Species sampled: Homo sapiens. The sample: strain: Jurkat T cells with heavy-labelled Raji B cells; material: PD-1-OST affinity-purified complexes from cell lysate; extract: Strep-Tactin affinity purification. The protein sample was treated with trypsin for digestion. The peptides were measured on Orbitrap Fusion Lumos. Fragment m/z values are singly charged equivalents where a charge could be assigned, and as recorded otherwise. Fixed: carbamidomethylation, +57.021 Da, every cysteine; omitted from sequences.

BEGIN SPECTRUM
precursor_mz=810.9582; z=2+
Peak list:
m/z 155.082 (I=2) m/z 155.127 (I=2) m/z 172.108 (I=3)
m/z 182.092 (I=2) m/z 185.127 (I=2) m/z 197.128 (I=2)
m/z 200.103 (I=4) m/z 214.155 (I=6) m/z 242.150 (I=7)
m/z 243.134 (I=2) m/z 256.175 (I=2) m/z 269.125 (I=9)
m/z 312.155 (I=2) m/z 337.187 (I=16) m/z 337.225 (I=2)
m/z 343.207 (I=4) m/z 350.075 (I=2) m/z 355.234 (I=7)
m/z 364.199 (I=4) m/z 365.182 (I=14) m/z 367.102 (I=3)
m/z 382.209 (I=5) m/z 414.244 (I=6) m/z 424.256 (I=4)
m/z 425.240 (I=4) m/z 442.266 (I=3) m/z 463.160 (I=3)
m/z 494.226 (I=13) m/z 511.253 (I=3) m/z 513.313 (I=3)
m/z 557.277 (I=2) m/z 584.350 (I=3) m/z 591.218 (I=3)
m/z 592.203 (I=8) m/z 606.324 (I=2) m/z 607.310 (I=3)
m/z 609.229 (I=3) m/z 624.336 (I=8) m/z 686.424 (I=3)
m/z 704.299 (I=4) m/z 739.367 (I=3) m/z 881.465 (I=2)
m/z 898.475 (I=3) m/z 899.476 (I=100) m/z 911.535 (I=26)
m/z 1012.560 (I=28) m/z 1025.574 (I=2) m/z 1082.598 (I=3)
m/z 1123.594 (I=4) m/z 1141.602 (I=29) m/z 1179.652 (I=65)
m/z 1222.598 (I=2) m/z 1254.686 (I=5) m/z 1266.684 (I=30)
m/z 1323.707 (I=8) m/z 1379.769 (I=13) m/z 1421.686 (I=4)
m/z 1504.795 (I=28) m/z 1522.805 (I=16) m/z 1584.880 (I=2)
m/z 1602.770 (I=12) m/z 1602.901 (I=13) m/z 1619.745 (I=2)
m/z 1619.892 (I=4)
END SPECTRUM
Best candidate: QLLSPGNPQGAFLIR(+10.01), 0.99
Modified residues: a heavy SILAC label on R15
Formula: C67[13C]6H119N17[15N]4O20
Precursor mass error: -0.3 ppm
Share of listed intensity explained: 33%
Bonds covered: 9 of 14
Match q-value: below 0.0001
Protein's organism: Homo sapiens
Measured neutral mass: 1619.902 Da
Assigned peaks:
185.127	y1
214.155	a2
242.150	b2
269.125	int PGN
337.225	b3-H2O
355.234	b3
424.256	b4-H2O
425.240	b4-NH3
442.266	b4
686.424	y6
911.535	y8
1025.574	y9
1082.598	y10
1179.652	y11
1266.684	y12
1323.707	b13
1379.769	y13